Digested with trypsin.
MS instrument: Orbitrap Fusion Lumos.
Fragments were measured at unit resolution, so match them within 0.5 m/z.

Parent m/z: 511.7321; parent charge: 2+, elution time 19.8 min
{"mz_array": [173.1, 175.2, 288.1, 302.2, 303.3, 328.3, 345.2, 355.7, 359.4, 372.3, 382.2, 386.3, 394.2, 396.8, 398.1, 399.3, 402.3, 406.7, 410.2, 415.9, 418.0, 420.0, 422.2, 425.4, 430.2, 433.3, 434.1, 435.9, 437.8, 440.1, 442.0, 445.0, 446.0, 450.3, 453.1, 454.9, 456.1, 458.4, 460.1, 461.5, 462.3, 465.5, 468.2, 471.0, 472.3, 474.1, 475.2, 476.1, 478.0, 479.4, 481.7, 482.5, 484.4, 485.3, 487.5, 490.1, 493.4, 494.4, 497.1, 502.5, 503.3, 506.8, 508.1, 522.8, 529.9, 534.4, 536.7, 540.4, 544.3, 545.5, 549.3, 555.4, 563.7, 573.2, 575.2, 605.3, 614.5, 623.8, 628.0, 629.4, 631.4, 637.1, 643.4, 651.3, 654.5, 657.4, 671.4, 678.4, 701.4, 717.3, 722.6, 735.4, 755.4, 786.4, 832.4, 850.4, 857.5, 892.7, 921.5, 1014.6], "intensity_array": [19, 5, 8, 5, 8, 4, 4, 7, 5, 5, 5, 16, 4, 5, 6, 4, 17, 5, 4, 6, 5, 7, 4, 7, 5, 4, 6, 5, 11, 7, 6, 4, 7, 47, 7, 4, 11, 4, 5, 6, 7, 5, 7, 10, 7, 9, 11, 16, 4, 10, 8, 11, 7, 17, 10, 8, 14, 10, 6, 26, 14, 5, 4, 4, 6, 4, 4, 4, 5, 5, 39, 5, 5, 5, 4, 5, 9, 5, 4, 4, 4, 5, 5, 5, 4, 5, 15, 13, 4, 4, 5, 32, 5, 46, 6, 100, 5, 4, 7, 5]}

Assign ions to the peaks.
y1+ +R	175.2
y4+ +GAM[Oxidation]	450.3
y5+ +V	549.3
y6+ +E	678.4
y7+ +G	735.4
y8+ +D	850.4
y9+ +A	921.5
b2+ +TA	173.1
b3+ +D	288.1
b4+ +G	345.2
b5+ +E	474.1
b6+ +V	573.2
b8+ +GA	701.4
y7-H2O+	717.3
y8-H2O+	832.4

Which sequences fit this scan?
TADGEVGAM[Oxidation]R, 0.99